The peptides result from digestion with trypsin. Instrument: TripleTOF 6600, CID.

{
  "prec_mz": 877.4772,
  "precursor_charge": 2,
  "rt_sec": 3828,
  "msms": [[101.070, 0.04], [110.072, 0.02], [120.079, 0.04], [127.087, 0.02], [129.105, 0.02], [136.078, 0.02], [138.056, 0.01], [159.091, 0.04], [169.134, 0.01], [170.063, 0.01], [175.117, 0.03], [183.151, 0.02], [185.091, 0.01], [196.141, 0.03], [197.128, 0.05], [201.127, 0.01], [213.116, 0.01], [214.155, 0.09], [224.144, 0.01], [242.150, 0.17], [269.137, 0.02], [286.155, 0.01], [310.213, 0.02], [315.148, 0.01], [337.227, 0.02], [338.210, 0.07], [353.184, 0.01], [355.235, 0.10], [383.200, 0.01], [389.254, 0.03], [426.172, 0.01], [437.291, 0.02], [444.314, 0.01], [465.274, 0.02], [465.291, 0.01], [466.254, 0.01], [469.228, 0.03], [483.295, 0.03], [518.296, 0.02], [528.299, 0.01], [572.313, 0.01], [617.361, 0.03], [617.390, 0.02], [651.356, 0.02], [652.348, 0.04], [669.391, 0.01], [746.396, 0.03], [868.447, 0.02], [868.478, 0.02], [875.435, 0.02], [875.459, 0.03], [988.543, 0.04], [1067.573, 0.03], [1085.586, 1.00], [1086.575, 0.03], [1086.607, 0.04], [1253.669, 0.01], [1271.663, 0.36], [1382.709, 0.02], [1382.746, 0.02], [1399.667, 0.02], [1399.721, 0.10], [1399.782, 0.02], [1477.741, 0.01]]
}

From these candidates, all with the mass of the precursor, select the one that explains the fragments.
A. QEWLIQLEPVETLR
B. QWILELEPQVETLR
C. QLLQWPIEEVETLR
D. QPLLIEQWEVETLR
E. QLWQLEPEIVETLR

The answer is C.

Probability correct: 99%
Labelled peaks:
101.070: a1
159.091: immonium W
175.117: y1
214.155: a2
242.150: b2
337.227: b3-H2O
338.210: b3-NH3
355.235: b3
389.254: y3
465.274: b4-H2O
469.228: PIEE internal
483.295: b4
518.296: y4
617.361: y5
651.356: b5-H2O
652.348: b5-NH3
746.396: y6
868.478: prec-H2O^2
875.435: y7
988.543: y8
1067.573: y9-H2O
1085.586: y9
1253.669: y10-H2O
1271.663: y10
1382.709: y11-NH3
1399.721: y11